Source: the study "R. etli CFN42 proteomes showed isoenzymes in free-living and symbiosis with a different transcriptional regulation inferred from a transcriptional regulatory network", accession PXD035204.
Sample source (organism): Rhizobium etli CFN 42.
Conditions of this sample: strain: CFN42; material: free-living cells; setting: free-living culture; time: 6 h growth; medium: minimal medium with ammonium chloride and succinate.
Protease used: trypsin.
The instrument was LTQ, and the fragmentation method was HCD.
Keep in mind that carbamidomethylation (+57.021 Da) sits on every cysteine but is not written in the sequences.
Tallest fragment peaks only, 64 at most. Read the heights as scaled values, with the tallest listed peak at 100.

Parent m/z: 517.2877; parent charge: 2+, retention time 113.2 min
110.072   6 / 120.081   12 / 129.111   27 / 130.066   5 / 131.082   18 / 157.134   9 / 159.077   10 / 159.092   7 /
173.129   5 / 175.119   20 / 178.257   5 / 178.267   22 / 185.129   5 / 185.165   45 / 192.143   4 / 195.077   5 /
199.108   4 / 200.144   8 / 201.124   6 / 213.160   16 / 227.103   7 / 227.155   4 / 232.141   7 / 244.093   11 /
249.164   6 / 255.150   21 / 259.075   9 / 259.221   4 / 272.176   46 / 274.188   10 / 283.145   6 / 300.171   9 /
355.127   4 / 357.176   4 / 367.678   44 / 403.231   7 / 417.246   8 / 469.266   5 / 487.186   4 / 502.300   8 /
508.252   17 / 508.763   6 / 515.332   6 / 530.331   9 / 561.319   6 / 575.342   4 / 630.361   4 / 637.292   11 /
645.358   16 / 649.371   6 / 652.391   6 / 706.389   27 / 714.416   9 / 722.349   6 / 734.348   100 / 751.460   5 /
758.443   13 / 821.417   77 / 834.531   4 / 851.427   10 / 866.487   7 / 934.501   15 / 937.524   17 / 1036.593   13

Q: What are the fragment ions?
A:
- y7, 821.417
- a2, 185.165
- y6, 706.389
- b2, 213.160
- y8, 934.501
- imm(F), 120.081
- y2, 274.188
- y4, 502.300
- y3, 403.231
- y5, 649.371

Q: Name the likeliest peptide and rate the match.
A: VLDGFVERV, probability 0.99